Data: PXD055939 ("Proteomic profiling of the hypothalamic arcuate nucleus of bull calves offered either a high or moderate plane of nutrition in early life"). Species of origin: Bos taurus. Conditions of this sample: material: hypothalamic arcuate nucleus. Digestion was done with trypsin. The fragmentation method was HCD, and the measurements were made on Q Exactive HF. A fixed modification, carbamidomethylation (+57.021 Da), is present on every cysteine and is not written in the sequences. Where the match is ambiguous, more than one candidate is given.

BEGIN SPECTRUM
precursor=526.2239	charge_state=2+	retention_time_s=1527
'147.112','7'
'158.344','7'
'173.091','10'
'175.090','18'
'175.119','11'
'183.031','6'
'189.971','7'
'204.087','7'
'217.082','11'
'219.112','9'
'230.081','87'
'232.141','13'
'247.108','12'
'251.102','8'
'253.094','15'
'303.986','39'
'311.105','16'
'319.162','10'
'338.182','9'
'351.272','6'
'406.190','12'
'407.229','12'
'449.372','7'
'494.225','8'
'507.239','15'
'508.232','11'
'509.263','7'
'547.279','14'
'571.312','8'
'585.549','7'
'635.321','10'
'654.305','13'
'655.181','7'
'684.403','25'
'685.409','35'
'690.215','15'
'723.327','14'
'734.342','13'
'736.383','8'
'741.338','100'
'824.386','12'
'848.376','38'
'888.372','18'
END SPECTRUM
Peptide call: YM[+15.9949]SFTSGDK
Assignment confidence: near certain
Mods: oxidation on M2; Molecular formula: C45H66N10O17S; Mass error: +0.4 ppm; Backbone bonds with an ion: 7 of 8; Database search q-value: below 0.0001; Organism: Bos taurus; Observed mass: 1050.433 Da
Peak assignments: 147.112: y1; 247.108: b2-64; 311.105: b2; 319.162: y3; 406.190: y4; 494.225: precursor-64^2; 507.239: y5; 654.305: y6; 723.327: y7-18; 741.338: y7; 888.372: y8